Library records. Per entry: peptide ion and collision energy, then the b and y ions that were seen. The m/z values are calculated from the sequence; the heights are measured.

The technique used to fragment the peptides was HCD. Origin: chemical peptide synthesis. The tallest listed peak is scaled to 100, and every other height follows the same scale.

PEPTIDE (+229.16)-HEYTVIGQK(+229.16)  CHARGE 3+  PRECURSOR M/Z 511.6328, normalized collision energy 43
[561.356, 100] y3
[496.272, 83] b2
[376.276, 68] y1
[367.229, 64] b1
[659.335, 32] b3
[760.383, 32] b4
[248.639, 21] b2^2
[504.334, 21] y2
[674.440, 21] y4
[330.171, 20] b3^2
[380.695, 11] b4^2
[859.451, 7] b5
[184.118, 4] b1^2
[773.508, 2] y5
[430.229, 1] b5^2

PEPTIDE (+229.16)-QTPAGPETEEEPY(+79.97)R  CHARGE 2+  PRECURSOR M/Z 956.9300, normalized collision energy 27
[459.276, 100] b2
[358.229, 60] b1
[515.201, 55] y3
[1454.583, 40] y12
[1398.659, 31] b11
[627.366, 23] b4
[684.388, 21] b5
[910.483, 15] b7
[1269.616, 15] b10
[1286.494, 15] y10
[644.244, 14] y4
[1003.377, 14] y7
[175.119, 13] y1
[773.287, 13] y5
[1140.573, 13] b9
[1555.631, 8] y13
[727.795, 7] y12^2
[778.319, 7] y13^2
[1229.472, 6] y9
[1357.531, 6] y11

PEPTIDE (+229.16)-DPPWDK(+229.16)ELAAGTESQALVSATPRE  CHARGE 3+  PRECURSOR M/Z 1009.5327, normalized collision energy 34
[345.197, 100] b1
[1341.700, 16] y23^2
[663.858, 13] b7^2
[1094.095, 13] y19^2
[755.919, 11] b9^2
[840.409, 11] b5
[978.509, 11] b14^2
[720.400, 10] b8^2
[401.214, 8] y3
[660.331, 8] y6
[791.438, 8] b10^2
[1158.611, 7] y11
[442.250, 6] b2
[872.484, 6] y8
[943.521, 6] y9
[1516.760, 6] y15
[759.400, 5] y7
[934.993, 5] b13^2
[1445.723, 5] y14
[573.299, 4] y5
[1042.539, 4] b15^2
[502.262, 3] y4
[599.337, 3] b6^2
[819.948, 3] b11^2
[1071.579, 3] y10
[1078.057, 3] b16^2
[1244.648, 3] y21^2
[1287.654, 3] y12
[1293.174, 3] y22^2
[1388.702, 3] y13
[1587.797, 3] y16
[1700.881, 3] y17
[148.060, 2] y1
[725.382, 2] b4
[870.472, 2] b12^2

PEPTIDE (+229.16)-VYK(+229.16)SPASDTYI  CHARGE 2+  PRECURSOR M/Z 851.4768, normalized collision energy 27
[653.874, 100] b8^2
[785.930, 77] b10^2
[704.398, 55] b9^2
[552.845, 13] b6^2
[329.239, 12] b1
[596.361, 9] b7^2
[936.592, 7] b4
[849.560, 6] b3
[1373.715, 6] y10
[295.165, 4] y2
[492.302, 4] b2
[766.362, 3] y7
[853.394, 3] y8
[1210.652, 3] y9

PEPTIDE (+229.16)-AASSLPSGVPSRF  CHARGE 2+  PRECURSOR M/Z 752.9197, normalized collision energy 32
[659.393, 100] b5
[846.447, 89] y8
[999.567, 60] b9
[301.207, 59] b1
[546.308, 55] b4
[670.380, 55] b12^2
[372.244, 44] b2
[506.272, 43] y4
[1204.632, 36] y12
[900.499, 31] b8
[459.276, 28] b3
[1133.595, 28] y11
[1046.563, 17] y10
[959.531, 14] y9
[843.477, 8] b7
[662.362, 7] y6
[749.394, 6] y7
[322.187, 4] y2
[605.341, 3] y5
[409.219, 2] y3
[756.445, 2] b6
[1183.652, 2] b11

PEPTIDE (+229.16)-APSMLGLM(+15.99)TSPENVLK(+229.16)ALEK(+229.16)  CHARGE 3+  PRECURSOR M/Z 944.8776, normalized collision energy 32
[301.207, 100] b1
[799.998, 53] y10^2
[376.276, 40] y1
[689.440, 33] y4
[843.514, 33] y11^2
[686.950, 27] y8^2
[729.417, 27] b5
[894.038, 27] y12^2
[899.522, 27] b7
[505.318, 20] y2
[580.394, 20] y6^2
[616.333, 20] b4
[618.402, 20] y3
[786.438, 20] b6
[1052.608, 20] y15^2
[1266.713, 20] y19^2
[523.852, 13] y5^2
[1159.781, 13] y6
[485.292, 7] b3
[629.929, 7] y7^2
[967.555, 7] y13^2
[1072.597, 7] b16^2
[1108.115, 7] b17^2
[1109.150, 7] y16^2
[1598.988, 7] y10

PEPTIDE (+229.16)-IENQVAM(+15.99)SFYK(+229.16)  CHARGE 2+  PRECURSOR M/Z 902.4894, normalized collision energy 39
[714.398, 100] b4
[376.276, 93] y1
[686.407, 93] y3
[343.254, 82] b1
[472.297, 75] b2
[813.467, 61] b5
[539.339, 60] y2
[586.340, 52] b3
[773.440, 45] y4
[884.504, 42] b6
[991.512, 3] y6
[920.475, 1] y5
[1090.580, 1] y7

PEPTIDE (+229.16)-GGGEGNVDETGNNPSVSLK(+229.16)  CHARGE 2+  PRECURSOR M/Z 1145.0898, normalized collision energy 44
[701.342, 100] b6
[915.437, 73] b8
[376.276, 72] y1
[530.277, 50] b4
[576.392, 49] y3
[587.299, 29] b5
[489.360, 27] y2
[287.192, 26] b1
[401.235, 26] b3
[859.545, 25] y6
[800.410, 24] b7
[344.213, 20] b2
[1044.479, 19] b9
[675.460, 12] y4
[1316.592, 7] b12
[1145.527, 6] b10
[762.492, 5] y5
[1430.635, 5] b13
[1202.549, 4] b11
[973.588, 2] y7

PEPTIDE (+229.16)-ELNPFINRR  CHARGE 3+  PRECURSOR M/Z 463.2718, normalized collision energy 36
[586.340, 100] b3
[472.297, 40] b2
[359.213, 35] b1
[175.119, 28] y1
[558.347, 20] y4
[401.738, 19] y6^2
[515.301, 11] y8^2
[331.220, 10] y2
[802.468, 9] y6
[445.263, 5] y3
[458.759, 5] y7^2
[830.461, 5] b5
[607.348, 4] b8^2
[279.677, 3] y4^2
[683.393, 3] b4
[705.415, 3] y5
[166.114, 1] y2^2
[223.135, 1] y3^2
[353.211, 1] y5^2
[916.511, 1] y7
[1057.588, 1] b7

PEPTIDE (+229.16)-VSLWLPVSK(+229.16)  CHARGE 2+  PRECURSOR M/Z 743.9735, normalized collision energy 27
[659.429, 100] y4
[828.518, 66] b5
[715.434, 38] b4
[772.513, 31] y5
[329.239, 30] b1
[529.355, 27] b3
[958.592, 16] y6
[1158.708, 16] y8
[416.271, 12] b2
[463.308, 12] y2
[376.276, 8] y1
[1024.639, 4] b7
[1071.676, 4] y7
[1111.671, 3] b8
[562.376, 2] y3
[925.571, 1] b6

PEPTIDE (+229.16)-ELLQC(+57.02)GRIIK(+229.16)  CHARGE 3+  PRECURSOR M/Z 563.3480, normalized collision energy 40
[376.276, 100] y1
[472.297, 95] b2
[489.360, 93] y2
[585.381, 86] b3
[359.213, 67] b1
[602.444, 62] y3
[713.440, 55] b4
[665.416, 52] y9^2
[543.800, 48] b7^2
[608.873, 17] y8^2
[930.492, 14] b6
[656.884, 12] b9^2
[408.287, 10] y5^2
[552.331, 10] y7^2
[600.342, 10] b8^2
[873.470, 10] b5
[975.597, 10] y6
[1103.656, 10] y7
[379.776, 7] y4^2
[488.302, 7] y6^2
[815.566, 7] y5
[1216.740, 5] y8
[1312.761, 5] b9

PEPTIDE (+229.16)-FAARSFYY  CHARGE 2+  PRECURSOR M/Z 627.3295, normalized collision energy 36
[338.211, 100] b4^2
[519.313, 100] b3
[877.420, 100] y7
[448.276, 88] b2
[345.145, 69] y2
[377.239, 62] b1
[182.081, 56] y1
[536.792, 47] b7^2
[381.727, 41] b5^2
[455.261, 41] b6^2
[735.346, 25] y5
[806.383, 19] y6
[909.514, 19] b6

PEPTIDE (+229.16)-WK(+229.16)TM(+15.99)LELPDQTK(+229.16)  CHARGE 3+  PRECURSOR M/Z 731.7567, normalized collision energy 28
[817.462, 100] y5
[632.362, 53] b6^2
[605.382, 37] y3
[688.904, 33] b7^2
[376.276, 28] y1
[409.234, 19] y5^2
[477.323, 19] y2
[720.409, 19] y4
[930.546, 16] y6
[511.299, 8] b4^2
[387.257, 7] b2^2
[437.781, 7] b3^2
[794.944, 7] b9^2
[1059.588, 7] y7
[416.250, 6] b1
[567.841, 6] b5^2
[1263.717, 6] b6
[465.777, 5] y6^2
[1172.672, 5] y8
[1376.801, 4] b7
[874.555, 3] b3
[773.507, 2] b2
[889.510, 2] y11^2
[909.497, 1] b11^2
[1021.591, 1] b4